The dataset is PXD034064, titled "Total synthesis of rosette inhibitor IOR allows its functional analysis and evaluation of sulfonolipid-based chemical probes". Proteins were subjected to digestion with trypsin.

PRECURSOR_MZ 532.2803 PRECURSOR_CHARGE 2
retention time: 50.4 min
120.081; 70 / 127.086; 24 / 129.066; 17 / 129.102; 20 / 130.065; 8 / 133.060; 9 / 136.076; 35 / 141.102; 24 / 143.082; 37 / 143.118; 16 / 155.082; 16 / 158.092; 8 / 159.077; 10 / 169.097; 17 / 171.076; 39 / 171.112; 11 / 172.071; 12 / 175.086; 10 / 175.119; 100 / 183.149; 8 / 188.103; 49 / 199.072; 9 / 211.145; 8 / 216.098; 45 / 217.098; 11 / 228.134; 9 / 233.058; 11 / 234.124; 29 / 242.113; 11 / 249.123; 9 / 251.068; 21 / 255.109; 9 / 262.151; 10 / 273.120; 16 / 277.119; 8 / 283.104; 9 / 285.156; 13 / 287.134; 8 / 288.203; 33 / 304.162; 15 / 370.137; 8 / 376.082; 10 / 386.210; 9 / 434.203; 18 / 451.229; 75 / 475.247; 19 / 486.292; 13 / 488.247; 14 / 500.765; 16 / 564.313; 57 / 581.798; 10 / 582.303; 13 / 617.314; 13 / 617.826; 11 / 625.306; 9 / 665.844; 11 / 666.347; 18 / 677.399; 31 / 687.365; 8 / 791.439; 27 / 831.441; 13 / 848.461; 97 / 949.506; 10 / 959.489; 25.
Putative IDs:
- NTGNLIFER, very high, 99%
Mods: none | Error: +0.2 ppm | Share of listed intensity explained: 53% | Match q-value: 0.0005 | Protein match: SusC/RagA family TonB-linked outer membrane protein (GCM10007049_36030, A0A918QAR9) | Position in protein: 738-746 | Precursor neutral mass: 1062.546 Da | Order not shown by the fragments: none
Identified fragments: imm F = 120.081, y1-NH3 = 158.092, TG internal = 159.077, GN internal = 172.071, y1 = 175.119, a2 = 188.103, b2-NH3 = 199.072, b2 = 216.098, NL internal = 228.134, FE-CO internal = 249.123, b3-H2O = 255.109, b3 = 273.120, FE internal = 277.119, GNL internal = 285.156, y2-NH3 = 287.134, y2 = 304.162, b4-NH3 = 370.137, y3-NH3 = 434.203, y3 = 451.229, y4 = 564.313, y5 = 677.399, y6 = 791.439, y7-NH3 = 831.441, y7 = 848.461, y8 = 949.506